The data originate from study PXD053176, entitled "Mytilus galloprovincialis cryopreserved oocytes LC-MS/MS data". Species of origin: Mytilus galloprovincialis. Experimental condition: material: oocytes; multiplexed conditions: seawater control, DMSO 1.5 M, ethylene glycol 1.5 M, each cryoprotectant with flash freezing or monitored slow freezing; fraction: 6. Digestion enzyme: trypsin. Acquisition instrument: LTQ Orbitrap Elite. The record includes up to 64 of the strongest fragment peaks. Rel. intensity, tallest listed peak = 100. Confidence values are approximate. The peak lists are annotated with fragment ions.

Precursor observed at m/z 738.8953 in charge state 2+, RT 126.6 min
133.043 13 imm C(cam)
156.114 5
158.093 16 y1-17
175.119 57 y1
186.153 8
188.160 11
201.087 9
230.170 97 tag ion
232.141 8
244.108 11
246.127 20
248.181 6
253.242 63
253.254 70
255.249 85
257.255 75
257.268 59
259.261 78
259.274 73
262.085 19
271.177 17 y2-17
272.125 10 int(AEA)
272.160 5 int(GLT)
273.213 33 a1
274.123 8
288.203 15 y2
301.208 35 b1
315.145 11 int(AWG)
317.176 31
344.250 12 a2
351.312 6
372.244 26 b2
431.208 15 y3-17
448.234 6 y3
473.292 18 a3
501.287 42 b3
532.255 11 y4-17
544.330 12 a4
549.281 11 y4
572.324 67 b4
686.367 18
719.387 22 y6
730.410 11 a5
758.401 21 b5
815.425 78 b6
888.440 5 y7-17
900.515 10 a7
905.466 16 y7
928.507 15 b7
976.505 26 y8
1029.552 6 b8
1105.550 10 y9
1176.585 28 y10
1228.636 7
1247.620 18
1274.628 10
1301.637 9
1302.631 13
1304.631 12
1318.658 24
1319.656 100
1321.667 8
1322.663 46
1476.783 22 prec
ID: [TMT6plex]-AAEAWGLTC[Carbamidomethyl]LR
Match probability: 65%
Other candidates: [TMT6plex]-AAEAWGITC[Carbamidomethyl]LR (30%)
The sequence fits with Ile and with Leu.
Precursor neutral mass: 1475.776 Da